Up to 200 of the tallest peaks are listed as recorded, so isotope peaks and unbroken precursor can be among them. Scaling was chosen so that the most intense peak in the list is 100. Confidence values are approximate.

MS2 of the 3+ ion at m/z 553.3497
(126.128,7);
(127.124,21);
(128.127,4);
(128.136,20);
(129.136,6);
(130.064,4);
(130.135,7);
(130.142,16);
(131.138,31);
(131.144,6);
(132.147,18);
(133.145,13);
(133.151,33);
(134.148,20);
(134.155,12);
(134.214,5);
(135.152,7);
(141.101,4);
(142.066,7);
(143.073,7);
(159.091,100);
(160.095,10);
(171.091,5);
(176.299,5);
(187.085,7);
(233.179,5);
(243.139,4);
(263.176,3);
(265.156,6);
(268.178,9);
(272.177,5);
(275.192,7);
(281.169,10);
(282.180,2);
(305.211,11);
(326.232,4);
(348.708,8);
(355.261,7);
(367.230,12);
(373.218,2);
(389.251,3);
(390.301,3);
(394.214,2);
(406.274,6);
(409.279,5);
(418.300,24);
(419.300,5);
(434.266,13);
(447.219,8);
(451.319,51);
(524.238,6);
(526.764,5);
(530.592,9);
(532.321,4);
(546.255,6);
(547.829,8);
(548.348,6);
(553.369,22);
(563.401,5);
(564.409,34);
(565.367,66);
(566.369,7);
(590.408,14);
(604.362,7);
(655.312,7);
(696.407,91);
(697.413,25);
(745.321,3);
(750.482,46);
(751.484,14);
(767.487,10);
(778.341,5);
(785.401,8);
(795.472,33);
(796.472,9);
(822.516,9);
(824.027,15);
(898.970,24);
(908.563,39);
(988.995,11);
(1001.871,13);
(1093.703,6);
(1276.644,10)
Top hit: [TMTpro]-LFMVLWLK[TMTpro] (prob. 99%)
Share of listed intensity explained: 68%
Bonds covered: 7 of 7
Source protein: Chloride intracellular channel protein 1 (CLIC1, O00299)
Taxon: Homo sapiens
Observed mass: 1657.027 Da
Residues whose order the peaks leave open: none
Ions assigned:
451.319	y1
564.409	y2
750.482	y3
418.300	b1
565.367	b2
696.407	b3
795.472	b4
908.563	b5
367.230	y3-NH3^2
390.301	a1
159.091	immonium W
126.128	reporter
127.124	reporter
128.127	reporter
128.136	reporter
129.136	reporter
130.135	reporter
130.142	reporter
131.138	reporter
131.144	reporter
132.147	reporter
133.145	reporter
133.151	reporter
134.148	reporter
134.155	reporter
135.152	reporter
160.095	immonium W+i
419.300	b1+i
566.369	b2+i
697.413	b3+i
751.484	y3+i
796.472	b4+i

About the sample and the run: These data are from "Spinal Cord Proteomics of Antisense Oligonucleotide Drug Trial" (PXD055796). The sample under study is from Homo sapiens. The sample: run type: fraction series; material: spinal cord tissue; extract: high-pH reversed-phase peptide fraction; fraction: 87. Proteins were digested with trypsin. Recorded with HCD fragmentation (instrument: Orbitrap Astral).